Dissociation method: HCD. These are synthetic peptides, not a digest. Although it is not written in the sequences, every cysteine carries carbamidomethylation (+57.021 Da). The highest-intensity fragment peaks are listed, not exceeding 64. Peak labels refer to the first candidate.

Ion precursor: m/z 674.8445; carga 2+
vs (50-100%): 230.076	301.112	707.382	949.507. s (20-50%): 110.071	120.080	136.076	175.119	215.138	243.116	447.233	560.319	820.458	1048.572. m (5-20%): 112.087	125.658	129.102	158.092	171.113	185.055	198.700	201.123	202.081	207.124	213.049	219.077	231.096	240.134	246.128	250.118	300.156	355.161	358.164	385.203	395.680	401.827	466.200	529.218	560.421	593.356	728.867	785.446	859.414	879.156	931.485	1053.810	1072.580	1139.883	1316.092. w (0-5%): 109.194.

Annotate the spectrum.
ion	m/z
y1 +R	175.119
y4 +TNG	447.233
y5 +L	560.319
y6 +F	707.382
y7 +I	820.458
y8 +E	949.507
y9 +V	1048.572
b2 +DN	230.076
b3 +A	301.112
b5 +VE	529.218
y1-NH3	158.092
y8-H2O	931.485
b2-NH3	213.049
a2	202.081
internal AV	171.113
internal LT	215.138
internal AVE	300.156
Imm-R-NH3	112.087
Imm-F	120.080

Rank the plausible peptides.
DNAVEIFLTNGR (prob. 0.99)

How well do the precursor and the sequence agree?
m/z calculated: 674.8464. Resulting error: -2.8 ppm.

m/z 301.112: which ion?
The m/z 301.112 peak is b3, meaning the first 3 residues (DNA), charge 1+.